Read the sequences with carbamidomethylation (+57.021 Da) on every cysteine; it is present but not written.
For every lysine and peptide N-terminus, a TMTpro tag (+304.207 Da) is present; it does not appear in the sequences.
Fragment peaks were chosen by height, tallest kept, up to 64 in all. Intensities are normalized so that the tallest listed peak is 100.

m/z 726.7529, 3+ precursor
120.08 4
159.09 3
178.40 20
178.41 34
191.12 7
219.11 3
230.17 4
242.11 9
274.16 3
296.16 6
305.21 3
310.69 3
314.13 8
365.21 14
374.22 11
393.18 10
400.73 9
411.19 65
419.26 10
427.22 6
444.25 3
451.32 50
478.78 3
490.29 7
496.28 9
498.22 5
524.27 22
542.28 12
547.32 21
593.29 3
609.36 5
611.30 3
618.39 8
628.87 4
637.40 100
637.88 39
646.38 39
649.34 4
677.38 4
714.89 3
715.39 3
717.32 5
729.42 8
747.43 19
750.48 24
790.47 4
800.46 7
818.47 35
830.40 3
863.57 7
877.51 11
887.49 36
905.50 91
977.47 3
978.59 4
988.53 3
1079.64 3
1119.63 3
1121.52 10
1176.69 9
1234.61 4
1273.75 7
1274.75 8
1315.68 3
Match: NAGVTASPPTDLIWK (0.99)
Elemental formula: C87[13C]14H162N20[15N]4O28
Theoretical neutral mass: 2177.2341 Da
Matched intensity: 71%
Protein: Lamin-B1 (LMNB1, P20700)
Residues: 502-516
Precursor neutral mass: 2177.237 Da
Peptide ends: one end was not made by the enzyme
Residues the ladder does not order: none
Labelled peaks: 451.32 y1+ | 637.40 y2+ | 750.48 y3+ | 863.57 y4+ | 978.59 y5+ | 1079.64 y6+ | 1176.69 y7+ | 1273.75 y8+ | 419.26 b1+ | 490.29 b2+ | 547.32 b3+ | 646.38 b4+ | 747.43 b5+ | 818.47 b6+ | 905.50 b7+ | 1315.68 b11+ | 310.69 y2-NH3++ | 729.42 b5-H2O+ | 800.46 b6-H2O+ | 887.49 b7-H2O+ | 618.39 a4+ | 790.47 a6+ | 877.51 a7+ | 296.16 PPT internal | 314.13 PTD internal | 411.19 PPTD internal | 427.22 PTDL internal | 524.27 PPTDL internal | 159.09 immonium W | 305.21 whole tag | 1274.75 y8+ M+1

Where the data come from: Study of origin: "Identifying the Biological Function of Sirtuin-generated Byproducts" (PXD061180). The sample was taken from Homo sapiens. Experimental condition: strain: HCT116; material: cell lysate; extract: soluble fraction after 48-58 °C heat gradient; multiplexed treatments: water control, O-acetyl-ADP-ribose, ADP-ribose, nicotinamide, NAD, AMP (1 mM each). Protease: trypsin. Measured on Orbitrap Fusion Lumos (HCD).